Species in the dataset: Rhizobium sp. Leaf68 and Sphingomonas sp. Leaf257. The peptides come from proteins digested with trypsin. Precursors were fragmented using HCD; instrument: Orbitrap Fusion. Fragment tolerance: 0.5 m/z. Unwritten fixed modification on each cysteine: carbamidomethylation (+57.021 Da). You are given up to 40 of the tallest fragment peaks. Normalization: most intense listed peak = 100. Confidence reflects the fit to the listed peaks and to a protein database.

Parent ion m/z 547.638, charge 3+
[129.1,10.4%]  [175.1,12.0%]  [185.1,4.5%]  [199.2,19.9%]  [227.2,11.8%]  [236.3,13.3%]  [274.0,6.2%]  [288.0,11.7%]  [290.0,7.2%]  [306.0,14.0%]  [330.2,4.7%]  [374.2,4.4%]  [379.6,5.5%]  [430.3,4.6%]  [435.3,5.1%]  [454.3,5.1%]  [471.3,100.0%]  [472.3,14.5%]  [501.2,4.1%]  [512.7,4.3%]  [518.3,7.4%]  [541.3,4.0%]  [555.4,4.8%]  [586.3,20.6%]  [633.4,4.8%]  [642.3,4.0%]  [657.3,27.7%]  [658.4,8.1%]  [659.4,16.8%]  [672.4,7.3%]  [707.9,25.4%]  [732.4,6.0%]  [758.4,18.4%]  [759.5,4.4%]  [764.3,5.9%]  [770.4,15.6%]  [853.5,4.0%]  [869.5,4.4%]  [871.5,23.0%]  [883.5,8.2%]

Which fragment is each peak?
mz,ion
175.1,y1 +R
374.2,y3 +AQ
471.3,y4 +P
236.3,y4^2+
586.3,y5 +D
657.3,y6 +A
770.4,y7 +I
883.5,y8 +L
659.4,b6
330.2,b6^2+
758.4,b7 +V
871.5,b8 +L
454.3,y4-17
518.3,y10-18^2+
642.3,b6-17
853.5,b8-18
472.3,y4 iso1
658.4,y6 iso1
759.5,b7 iso1

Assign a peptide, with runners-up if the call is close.
TKTEQAVLIADPAQR
Certainty: 0.99